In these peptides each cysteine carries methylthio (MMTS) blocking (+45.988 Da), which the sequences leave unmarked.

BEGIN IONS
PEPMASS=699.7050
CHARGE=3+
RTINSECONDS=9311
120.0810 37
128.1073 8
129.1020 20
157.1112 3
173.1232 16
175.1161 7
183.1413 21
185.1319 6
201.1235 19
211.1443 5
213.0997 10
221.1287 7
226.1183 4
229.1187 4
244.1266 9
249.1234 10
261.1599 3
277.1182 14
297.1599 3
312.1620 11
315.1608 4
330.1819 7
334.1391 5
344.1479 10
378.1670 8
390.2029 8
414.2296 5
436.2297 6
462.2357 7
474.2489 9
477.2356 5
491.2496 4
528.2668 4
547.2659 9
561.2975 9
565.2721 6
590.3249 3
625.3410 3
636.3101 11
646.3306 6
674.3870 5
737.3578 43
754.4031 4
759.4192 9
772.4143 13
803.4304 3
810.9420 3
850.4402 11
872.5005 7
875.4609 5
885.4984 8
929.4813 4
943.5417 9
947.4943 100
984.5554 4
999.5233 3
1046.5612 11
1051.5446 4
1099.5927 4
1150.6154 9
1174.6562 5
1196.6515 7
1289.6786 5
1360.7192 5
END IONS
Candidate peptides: {"VTFELFADKVPITAENFR": "very strong"}
Molecular formula: C98H149N23O28 | Calculated mass: 2096.0942 Da | Bonds covered: 16 of 17 | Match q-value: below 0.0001 | Protein: Peptidyl-prolyl cis-trans isomerase (D0EKR3) | Observed mass: 2096.093 Da | Residues whose order the peaks leave open: N16-F17
Annotation: 120.08 immonium F; 175.12 y1; 201.12 b2; 211.14 PI internal; 221.13 TF-CO internal; 244.13 DK internal; 249.12 TF internal; 261.16 LF internal; 277.12 FE internal; 330.18 b3-H2O; 334.14 FAD internal; 378.17 TFE internal; 390.20 FEL internal; 436.23 y3; 462.24 FADK internal; 474.25 y8++; 477.24 b4; 491.25 TFEL internal; 547.27 y4-H2O; 565.27 y4; 636.31 y5; 737.36 y6; 754.40 y13++; 810.94 y14++; 850.44 y7; 875.46 y15++; 929.48 y8-H2O; 947.49 y8; 999.52 y17++; 1046.56 y9; 1051.54 b9; 1150.62 b10; 1174.66 y10; 1289.68 y11; 1360.72 y12
Likely also present: TTPDVIFVFGFR [z=2] - 625.34 y5; 772.41 y6; 885.50 y7; 1099.59 y9; 1196.65 y10

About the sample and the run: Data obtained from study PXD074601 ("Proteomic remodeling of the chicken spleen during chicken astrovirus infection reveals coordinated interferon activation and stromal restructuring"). The sample derives from Gallus gallus. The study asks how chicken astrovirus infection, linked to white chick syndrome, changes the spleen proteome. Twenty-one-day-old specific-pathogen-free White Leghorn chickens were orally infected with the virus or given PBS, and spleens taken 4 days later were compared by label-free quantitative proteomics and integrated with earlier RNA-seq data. Experimental condition: strain: specific-pathogen-free White Leghorn; material: spleen; time: 4 days post-infection. Protease for the digest: trypsin. Instrument for these spectra: Q Exactive.